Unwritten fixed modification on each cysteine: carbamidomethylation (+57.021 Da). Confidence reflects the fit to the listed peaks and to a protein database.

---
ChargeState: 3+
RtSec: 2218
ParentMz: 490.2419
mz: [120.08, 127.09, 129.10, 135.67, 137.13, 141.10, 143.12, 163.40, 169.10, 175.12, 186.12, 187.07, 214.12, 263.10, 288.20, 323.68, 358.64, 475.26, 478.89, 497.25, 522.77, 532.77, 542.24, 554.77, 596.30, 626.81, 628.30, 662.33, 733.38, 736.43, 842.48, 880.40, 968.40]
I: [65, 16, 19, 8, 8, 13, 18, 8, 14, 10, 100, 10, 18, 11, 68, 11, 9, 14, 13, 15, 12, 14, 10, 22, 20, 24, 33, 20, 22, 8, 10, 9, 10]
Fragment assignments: 175.12 y1, 288.20 y2, 323.68 y5(2+), 733.38 y6, 880.40 y7, 497.25 y8(2+), 554.77 y9(2+), 628.30 y10(2+), 214.12 b2, 522.77 y9-CH4SO(2+), 596.30 y10-CH4SO(2+), 186.12 a2, 263.10 internal FD, 120.08 imm. F
Assignment: NVFDLM(ox)SDKDLR
ID confidence: 0.99
Next best: -
Modified residues: oxidation on M6; Elemental formula: C62H101N17O22S; Theoretical neutral mass: 1467.7028 Da; Mass error: +0.7 ppm; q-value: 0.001; Source protein: Cap-specific mRNA (nucleoside-2'-O-)-methyltransferase 1 (cmtr-1, Q9NAA5); Residues whose order the peaks leave open: N1-V2, D8-D10

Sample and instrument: The sample was prepared from Caenorhabditis elegans. Conditions of this sample: material: embryos; treatment: heat stress (26 °C); extract: GFP-Trap immunoprecipitation. For digestion, trypsin was used. The instrument in this experiment was Orbitrap Exploris 480; ions were fragmented by HCD.